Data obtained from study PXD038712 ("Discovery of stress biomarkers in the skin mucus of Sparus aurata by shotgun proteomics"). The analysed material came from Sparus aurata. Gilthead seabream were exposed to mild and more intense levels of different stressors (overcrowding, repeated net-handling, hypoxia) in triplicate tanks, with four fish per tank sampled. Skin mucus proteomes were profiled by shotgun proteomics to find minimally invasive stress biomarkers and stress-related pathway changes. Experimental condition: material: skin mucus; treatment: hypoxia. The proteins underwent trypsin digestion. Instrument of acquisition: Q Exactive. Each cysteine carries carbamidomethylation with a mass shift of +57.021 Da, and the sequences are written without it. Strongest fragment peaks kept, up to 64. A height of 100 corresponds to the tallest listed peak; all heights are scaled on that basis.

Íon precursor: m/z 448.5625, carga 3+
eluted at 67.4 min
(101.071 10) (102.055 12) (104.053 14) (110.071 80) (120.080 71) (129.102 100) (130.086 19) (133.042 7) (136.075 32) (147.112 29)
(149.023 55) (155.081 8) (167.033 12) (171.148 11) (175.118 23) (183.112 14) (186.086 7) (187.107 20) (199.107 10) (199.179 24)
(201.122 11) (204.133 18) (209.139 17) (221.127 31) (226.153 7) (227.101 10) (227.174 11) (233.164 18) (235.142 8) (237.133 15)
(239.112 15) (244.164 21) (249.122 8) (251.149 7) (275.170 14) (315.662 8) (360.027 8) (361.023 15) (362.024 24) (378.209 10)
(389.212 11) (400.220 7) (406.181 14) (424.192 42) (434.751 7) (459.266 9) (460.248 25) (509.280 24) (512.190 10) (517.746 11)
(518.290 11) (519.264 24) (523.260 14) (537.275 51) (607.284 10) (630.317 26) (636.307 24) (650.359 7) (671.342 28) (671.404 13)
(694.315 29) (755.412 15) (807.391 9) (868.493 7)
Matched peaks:
* 104.053 = imm(M)
* 110.071 = imm(H)
* 129.102 = y1-H2O
* 130.086 = y1-NH3
* 147.112 = y1
* 186.086 = GAG internal
* 187.107 = y2-NH3
* 204.133 = y2
* 239.112 = b2
* 275.170 = y3
* 389.212 = y4
* 406.181 = b5-H2O
* 424.192 = b5
* 460.248 = y5
* 509.280 = a6
* 519.264 = b6-H2O
* 537.275 = b6
* 607.284 = y6
* 630.317 = y7-CH4SO
* 650.359 = b7
* 694.315 = y7
* 807.391 = y8
ID: HTGAGILSM[Oxidation]ANAGK - 99%
Calculated monoisotopic mass: 1342.6663 Da; Matched intensity: 47%; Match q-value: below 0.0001; Protein match: Peptidyl-prolyl cis-trans isomerase (LOC115592637, A0A671YJV0); Residues: 101-114; Organism: Sparus aurata; Measured neutral mass: 1342.666 Da; Residues the ladder does not order: H1-T2, G3-G5